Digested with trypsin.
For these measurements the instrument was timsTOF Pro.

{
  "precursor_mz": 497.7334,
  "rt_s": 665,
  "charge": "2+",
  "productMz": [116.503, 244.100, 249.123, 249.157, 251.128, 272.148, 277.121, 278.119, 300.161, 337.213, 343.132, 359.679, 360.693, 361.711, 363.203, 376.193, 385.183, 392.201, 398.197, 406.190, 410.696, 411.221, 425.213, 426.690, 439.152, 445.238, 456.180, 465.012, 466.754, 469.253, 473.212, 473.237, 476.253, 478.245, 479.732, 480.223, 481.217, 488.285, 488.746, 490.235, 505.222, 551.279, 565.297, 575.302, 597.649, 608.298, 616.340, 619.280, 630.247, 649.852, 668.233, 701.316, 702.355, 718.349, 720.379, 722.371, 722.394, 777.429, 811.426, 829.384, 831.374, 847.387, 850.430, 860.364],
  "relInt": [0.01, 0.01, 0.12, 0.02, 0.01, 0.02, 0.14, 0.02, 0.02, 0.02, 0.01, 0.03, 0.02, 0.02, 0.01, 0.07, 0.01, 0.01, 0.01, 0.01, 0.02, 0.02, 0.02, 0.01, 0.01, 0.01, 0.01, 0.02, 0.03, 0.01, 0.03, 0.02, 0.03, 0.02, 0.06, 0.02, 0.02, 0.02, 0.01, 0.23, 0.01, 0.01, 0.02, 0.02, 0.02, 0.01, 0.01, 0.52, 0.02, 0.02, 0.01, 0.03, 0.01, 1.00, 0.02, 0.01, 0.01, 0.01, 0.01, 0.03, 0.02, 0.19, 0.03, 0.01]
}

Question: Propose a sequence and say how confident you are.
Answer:
1) FQ[Deamidated]VENSNR, probability 0.98

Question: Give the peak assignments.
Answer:
718.349 → y6
619.280 → b5
490.235 → y4
847.387 → y7
277.121 → b2
249.123 → a2
376.193 → b3
701.316 → y6-NH3
359.679 → y6²⁺
829.384 → y7-H2O
473.212 → y4-NH3
505.222 → b4